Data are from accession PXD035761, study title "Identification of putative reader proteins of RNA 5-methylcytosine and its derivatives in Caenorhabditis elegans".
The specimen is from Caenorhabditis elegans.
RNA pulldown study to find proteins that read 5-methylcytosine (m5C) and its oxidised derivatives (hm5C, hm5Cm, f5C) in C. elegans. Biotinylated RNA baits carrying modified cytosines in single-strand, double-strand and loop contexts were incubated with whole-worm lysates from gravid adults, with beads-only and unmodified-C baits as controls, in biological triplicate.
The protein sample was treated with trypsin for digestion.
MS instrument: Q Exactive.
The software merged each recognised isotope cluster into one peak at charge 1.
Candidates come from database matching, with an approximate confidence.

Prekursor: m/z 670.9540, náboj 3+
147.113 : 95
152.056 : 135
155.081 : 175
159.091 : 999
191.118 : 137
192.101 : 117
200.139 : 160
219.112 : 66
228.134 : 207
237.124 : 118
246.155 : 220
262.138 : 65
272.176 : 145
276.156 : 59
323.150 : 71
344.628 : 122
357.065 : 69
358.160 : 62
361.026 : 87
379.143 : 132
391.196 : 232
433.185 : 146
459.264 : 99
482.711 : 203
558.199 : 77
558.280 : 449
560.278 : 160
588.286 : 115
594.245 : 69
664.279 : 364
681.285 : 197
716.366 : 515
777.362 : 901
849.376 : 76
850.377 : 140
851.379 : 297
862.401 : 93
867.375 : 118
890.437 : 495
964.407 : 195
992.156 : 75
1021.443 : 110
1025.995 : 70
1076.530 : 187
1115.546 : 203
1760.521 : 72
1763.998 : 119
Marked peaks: y1 at 147.113; Imm-W at 159.091; a2 at 191.118; b2 at 219.112; y2 at 276.156; b3 at 379.143; y8++ at 482.711; y5 at 594.245; y6 at 681.285; y7 at 867.375; y8 at 964.407; y9 at 1021.443
Leading candidate: FAC[Carbamidomethyl]PEWQAGPWSAC[Carbamidomethyl]SEK
ID confidence: 0.99
Formula: C89H123N23O27S2
Monoisotopic mass: 2009.8400 Da
Precursor mass error: +0.1 ppm
Explained intensity: 26%
Bonds covered: 9 of 16
Stretches of unproven order: F1-A2, P4-A8, A13-S15